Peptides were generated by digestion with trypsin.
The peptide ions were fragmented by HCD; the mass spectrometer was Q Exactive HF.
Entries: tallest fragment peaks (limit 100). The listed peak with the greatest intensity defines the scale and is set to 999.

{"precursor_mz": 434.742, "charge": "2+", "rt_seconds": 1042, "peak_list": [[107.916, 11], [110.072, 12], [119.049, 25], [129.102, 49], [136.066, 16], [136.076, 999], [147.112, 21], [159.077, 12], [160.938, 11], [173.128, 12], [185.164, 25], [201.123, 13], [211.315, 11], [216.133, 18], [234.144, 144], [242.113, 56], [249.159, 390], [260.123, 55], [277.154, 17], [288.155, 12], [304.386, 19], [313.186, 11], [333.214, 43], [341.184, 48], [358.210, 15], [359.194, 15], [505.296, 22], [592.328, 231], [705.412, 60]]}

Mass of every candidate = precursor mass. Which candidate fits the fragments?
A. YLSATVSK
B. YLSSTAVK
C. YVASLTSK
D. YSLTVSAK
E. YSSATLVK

Selected: A, YLSATVSK. Looking at matched b and y ions, we get 7 for A, 5 for B, 3 for C, 3 for D and 2 for E.

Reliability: 99%
Interpreted peaks: y1-H2O at 129.102, Imm-Y at 136.076, y1 at 147.112, int. SA at 159.077, int. LS-CO at 173.128, int. LS at 201.123, y2-H2O at 216.133, y2 at 234.144, int. SAT-H2O at 242.113, a2 at 249.159, int. SAT at 260.123, b2 at 277.154, y6-NH3(2+) at 288.155, y3 at 333.214, int. SATV at 359.194, y5 at 505.296, y6 at 592.328, y7 at 705.412